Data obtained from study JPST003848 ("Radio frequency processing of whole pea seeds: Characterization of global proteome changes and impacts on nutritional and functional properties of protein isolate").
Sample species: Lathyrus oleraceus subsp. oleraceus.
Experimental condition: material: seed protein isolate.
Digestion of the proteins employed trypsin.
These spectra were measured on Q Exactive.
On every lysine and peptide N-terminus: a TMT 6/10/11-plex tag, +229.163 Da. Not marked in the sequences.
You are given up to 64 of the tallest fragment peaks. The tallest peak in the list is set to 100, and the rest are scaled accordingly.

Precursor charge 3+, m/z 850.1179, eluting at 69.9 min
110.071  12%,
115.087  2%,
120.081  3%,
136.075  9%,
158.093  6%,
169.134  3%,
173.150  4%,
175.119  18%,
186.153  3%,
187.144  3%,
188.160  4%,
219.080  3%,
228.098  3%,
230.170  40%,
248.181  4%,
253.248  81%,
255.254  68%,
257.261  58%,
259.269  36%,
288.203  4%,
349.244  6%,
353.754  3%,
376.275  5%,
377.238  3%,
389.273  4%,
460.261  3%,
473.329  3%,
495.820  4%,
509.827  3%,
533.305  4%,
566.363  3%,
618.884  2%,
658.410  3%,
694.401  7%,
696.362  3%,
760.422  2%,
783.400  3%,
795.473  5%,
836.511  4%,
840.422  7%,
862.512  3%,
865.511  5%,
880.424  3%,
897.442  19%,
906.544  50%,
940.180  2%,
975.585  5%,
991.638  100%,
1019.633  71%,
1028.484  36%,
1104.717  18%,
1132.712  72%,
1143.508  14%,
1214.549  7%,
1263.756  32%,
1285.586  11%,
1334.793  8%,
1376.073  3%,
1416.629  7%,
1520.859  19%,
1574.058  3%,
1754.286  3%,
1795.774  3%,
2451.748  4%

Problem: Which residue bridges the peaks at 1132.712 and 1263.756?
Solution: The peaks are 131.044 apart, matching methionine (M) with residue mass 131.040.

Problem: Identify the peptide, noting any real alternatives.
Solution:
1. FKDGILMAADMGGSYGSTLR | very high, 99%

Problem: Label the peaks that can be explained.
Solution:
| m/z | ion |
|---|---|
| 120.08 | imm(F) |
| 136.08 | imm(Y) |
| 158.09 | y1-NH3 |
| 175.12 | y1 |
| 230.17 | whole tag |
| 288.20 | y2 |
| 349.24 | a1 |
| 377.24 | b1 |
| 533.31 | y5 |
| 696.36 | y6 |
| 783.40 | y7 |
| 840.42 | y8 |
| 880.42 | y9-NH3 |
| 897.44 | y9 |
| 906.54 | b4 |
| 991.64 | a5 |
| 1019.63 | b5 |
| 1028.48 | y10 |
| 1104.72 | a6 |
| 1132.71 | b6 |
| 1143.51 | y11 |
| 1214.55 | y12 |
| 1263.76 | b7 |
| 1285.59 | y13 |
| 1334.79 | b8 |
| 1416.63 | y14 |
| 1520.86 | b10 |

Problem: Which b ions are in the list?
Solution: b1, b4, b5, b6, b7, b8 and b10.